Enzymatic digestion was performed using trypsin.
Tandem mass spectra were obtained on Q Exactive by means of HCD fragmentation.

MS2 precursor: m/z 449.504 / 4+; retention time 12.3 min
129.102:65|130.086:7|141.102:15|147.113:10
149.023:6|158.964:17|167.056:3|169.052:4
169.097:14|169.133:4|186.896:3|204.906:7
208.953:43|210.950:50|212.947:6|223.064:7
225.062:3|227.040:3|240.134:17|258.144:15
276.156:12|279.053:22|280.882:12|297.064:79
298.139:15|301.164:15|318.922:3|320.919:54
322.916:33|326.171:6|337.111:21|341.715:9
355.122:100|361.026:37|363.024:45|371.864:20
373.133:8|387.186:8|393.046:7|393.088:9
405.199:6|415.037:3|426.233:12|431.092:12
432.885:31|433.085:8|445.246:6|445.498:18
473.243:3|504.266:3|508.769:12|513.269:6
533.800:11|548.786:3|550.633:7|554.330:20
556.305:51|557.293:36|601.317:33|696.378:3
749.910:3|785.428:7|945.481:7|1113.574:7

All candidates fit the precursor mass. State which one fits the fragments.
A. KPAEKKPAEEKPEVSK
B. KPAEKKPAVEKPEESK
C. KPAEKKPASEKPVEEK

C fits best.

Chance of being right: 0.99
Fragment matches: {"129.102": "y1-H2O", "130.086": "y1-NH3", "147.113": "y1", "258.144": "y2-H2O", "276.156": "y2", "298.139": "int(PAE)", "301.164": "y5++", "326.171": "int(PVE)", "341.715": "b6++", "371.864": "y10+++", "387.186": "y3-H2O", "405.199": "y3", "426.233": "b4", "445.246": "precursor-NH3++++", "473.243": "y8++", "504.266": "y4", "508.769": "y9++", "513.269": "int(PASEK)", "533.800": "b10++", "548.786": "y10-NH3++", "554.330": "b5", "556.305": "y15+++", "557.293": "y10++", "601.317": "y5", "749.910": "y13++", "785.428": "y14++", "945.481": "y8", "1113.574": "y10"}